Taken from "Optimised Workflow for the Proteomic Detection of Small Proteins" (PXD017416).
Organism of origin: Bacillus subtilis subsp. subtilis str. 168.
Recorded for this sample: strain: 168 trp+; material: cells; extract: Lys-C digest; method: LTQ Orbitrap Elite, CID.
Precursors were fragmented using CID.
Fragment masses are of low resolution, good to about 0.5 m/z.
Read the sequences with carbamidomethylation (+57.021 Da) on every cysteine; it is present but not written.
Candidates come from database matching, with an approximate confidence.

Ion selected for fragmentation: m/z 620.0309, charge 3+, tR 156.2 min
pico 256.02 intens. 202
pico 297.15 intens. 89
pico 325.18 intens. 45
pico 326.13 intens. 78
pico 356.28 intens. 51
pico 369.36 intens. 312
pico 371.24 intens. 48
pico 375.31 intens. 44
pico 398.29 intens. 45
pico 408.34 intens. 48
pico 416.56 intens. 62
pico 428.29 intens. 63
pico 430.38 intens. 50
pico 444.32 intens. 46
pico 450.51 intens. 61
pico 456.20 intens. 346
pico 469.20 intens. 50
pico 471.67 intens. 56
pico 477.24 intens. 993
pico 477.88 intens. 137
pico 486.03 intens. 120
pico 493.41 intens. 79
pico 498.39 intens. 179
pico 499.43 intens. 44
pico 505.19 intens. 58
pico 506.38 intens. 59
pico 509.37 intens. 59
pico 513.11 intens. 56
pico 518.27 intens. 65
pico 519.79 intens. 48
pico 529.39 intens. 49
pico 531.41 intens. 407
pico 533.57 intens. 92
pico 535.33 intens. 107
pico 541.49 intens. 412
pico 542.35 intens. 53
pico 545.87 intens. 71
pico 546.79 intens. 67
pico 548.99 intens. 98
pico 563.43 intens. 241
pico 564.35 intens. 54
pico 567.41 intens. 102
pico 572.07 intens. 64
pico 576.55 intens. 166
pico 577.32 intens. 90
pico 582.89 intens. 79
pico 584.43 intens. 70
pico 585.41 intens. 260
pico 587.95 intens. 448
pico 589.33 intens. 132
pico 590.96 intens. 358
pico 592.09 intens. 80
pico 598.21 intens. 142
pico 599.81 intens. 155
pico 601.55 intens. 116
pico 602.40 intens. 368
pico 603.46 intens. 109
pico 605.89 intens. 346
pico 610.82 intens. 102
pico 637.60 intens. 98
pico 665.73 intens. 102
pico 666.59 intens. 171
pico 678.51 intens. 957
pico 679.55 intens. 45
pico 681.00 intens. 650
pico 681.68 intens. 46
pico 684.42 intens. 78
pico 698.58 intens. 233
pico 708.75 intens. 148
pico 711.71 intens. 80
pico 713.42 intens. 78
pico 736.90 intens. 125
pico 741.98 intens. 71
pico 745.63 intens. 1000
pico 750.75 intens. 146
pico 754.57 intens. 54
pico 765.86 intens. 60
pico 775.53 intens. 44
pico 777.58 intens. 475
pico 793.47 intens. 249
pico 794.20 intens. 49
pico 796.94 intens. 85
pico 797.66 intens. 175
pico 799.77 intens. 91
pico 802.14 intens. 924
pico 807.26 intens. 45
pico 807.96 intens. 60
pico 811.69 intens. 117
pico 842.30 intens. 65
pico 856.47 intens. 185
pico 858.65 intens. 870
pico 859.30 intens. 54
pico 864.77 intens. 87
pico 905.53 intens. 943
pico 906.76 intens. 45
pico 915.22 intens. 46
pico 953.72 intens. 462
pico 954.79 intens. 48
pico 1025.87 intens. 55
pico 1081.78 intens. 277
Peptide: [Carbamyl]-VLLESVLRQVDGFVIK - 0.90
PTMs: carbamylation on the N-terminus | Formula: C85H144N22O24 | Precursor mass error: -0.8 ppm | Explained intensity: 63% | Cleavages seen: 14 of 15 | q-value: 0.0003 | Species: Bacillus subtilis | Order not shown by the fragments: V14-I15
Marked peaks: b3+ at 369.36, b8++ at 477.24, b4+ at 498.39, b4+ isotope at 499.43, y4+ at 506.38, y9++ at 531.41, y14+++ at 535.33, b9++ at 541.49, y5+ at 563.43, y5+ isotope at 564.35, b5-H2O+ at 567.41, b5+ at 585.41, y10++ at 587.95, b10++ at 590.96, y11++ at 637.60, y6+ at 678.51, y6+ isotope at 679.55, y12++ at 681.00, b6+ at 684.42, y13++ at 745.63, b13++ at 750.75, y7+ at 777.58, b7+ at 797.66, y14++ at 802.14, b15++ at 856.47, y15++ at 858.65, y8+ at 905.53, b8+ at 953.72, b8+ isotope at 954.79, b9+ at 1081.78